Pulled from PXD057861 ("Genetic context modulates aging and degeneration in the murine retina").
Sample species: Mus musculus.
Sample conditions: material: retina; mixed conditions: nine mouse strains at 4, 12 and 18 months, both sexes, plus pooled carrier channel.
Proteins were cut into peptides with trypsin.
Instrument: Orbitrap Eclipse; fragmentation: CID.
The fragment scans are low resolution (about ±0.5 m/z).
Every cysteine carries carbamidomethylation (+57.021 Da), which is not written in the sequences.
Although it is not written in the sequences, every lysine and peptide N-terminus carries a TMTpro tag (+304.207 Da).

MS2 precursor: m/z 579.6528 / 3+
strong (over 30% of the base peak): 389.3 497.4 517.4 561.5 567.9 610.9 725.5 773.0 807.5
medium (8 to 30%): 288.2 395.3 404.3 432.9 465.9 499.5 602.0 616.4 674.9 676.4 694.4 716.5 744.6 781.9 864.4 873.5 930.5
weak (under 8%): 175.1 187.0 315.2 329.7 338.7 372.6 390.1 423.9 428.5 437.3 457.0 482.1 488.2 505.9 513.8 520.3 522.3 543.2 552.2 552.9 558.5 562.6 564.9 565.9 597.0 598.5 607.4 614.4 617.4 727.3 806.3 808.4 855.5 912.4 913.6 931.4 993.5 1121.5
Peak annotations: y1 = 175.1, y2 = 288.2, y6++ = 372.6, y3 = 389.3, y3 M+1 = 390.1, b5++ = 404.3, b6-H2O++ = 423.9, b6++ = 432.9, y7++ = 437.3, y8++ = 465.9, b7++ = 497.4, y4 = 517.4, b2 = 520.3, y9++ = 522.3, b8++ = 561.5, y10++ = 565.9, b9-H2O++ = 602.0, b3 = 607.4, b9++ = 610.9, y5 = 616.4, y5 M+1 = 617.4, b10++ = 674.9, b4-H2O = 676.4, b4 = 694.4, b11-H2O++ = 716.5, b11++ = 725.5, y6 = 744.6, b12-H2O++ = 773.0, b12++ = 781.9, b5 = 807.5, b5 M+1 = 808.4, y7-H2O = 855.5, b6 = 864.4, y7 = 873.5, y8 = 930.5, y8 M+1 = 931.4, b7 = 993.5, b8 = 1121.5
ID: QSSSLGEQVQTLR 99%
Modifications: only the fixed ones
Formula: C66[13C]7H126N20[15N]2O26
Calculated monoisotopic mass: 1735.9389 Da
Mass error: -1.3 ppm
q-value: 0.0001
Protein match: Rootletin (Crocc, Q8CJ40)